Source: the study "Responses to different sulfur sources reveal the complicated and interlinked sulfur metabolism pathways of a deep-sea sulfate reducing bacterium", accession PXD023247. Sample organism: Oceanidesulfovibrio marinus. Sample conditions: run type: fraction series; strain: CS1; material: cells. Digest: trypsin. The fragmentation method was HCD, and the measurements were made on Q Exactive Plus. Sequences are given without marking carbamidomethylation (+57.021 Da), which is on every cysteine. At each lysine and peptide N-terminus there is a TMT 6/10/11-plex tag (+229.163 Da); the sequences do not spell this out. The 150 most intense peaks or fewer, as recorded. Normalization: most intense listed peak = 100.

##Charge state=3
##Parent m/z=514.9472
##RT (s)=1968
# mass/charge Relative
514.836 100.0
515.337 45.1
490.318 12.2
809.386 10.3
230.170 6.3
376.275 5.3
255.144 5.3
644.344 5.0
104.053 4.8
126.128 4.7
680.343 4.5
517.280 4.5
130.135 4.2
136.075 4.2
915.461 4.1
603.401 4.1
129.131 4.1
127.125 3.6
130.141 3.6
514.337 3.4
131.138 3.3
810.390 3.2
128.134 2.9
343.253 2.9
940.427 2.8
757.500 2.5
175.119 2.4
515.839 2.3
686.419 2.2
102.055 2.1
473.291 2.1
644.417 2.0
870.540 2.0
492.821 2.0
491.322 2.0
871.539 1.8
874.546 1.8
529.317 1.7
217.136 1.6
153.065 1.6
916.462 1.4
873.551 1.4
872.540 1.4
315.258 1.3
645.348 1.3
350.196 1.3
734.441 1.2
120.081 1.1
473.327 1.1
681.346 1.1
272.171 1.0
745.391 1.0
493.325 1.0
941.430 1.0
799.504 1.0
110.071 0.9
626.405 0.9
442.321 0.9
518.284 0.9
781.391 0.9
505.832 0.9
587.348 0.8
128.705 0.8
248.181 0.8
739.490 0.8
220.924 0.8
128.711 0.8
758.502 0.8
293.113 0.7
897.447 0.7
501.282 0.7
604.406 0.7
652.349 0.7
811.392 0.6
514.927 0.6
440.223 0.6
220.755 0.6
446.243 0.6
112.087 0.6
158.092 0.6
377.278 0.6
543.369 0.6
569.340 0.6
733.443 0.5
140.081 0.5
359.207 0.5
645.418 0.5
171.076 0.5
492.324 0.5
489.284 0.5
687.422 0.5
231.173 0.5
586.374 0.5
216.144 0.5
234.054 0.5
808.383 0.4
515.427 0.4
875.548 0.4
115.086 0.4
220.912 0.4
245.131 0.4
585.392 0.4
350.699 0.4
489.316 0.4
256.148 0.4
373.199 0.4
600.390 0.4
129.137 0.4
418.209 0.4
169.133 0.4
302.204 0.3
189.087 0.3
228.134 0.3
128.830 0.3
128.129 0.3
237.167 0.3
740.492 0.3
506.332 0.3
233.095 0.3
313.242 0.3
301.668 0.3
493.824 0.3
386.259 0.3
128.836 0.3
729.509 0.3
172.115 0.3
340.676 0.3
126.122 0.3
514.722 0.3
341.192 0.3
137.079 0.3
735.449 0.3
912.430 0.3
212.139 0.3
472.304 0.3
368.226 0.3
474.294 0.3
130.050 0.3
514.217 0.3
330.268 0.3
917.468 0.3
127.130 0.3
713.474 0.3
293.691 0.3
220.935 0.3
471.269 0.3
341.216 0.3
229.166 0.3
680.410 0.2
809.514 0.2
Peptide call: ESAYEMLNK [confident]
Calculated monoisotopic mass: 1541.8165 Da | Error: +2.1 ppm | Intensity explained: 32% | Backbone bonds with an ion: 8 of 8 | Observed mass: 1541.820 Da | Order taken from the database: none
Peak identities:
y1	376.275
y2	490.318
y3	603.401
y3++	302.204
y4	734.441
b1	359.207
b2	446.243
b3	517.280
b4	680.343
b5	809.386
b6	940.427
y2-H2O	472.304
y2-NH3	473.291
y3-H2O	585.392
y3-NH3	586.374
y3-NH3++	293.691
a3	489.284
a4	652.349
a5	781.391
a6	912.430
internal ML-CO	217.136
internal LN	228.134
internal ML	245.131
internal YE	293.113
imm E	102.055
imm M	104.053
imm Y	136.075
whole tag	230.170
reporter ion	126.122
reporter ion	126.128
reporter ion	127.125
reporter ion	127.130
reporter ion	128.129
reporter ion	128.134
reporter ion	129.131
reporter ion	129.137
reporter ion	130.135
reporter ion	130.141
reporter ion	131.138
imm Y isotope	137.079
whole tag isotope	231.173
y1 isotope	377.278
y2-NH3 isotope	474.294
y2 isotope	491.322
y2 2nd isotope	492.324
b3 isotope	518.284
y3 isotope	604.406
b4 isotope	681.346
y4 isotope	735.449
b5 isotope	810.390
b5 2nd isotope	811.392
b6 isotope	941.430
Probably co-isolated: LVTTLPR/2 at m/z 514.84, with y1 175.119, y2 272.171, b2 442.321, b3 543.369, y5 587.348, b4 644.417, y6 686.419, b5 757.500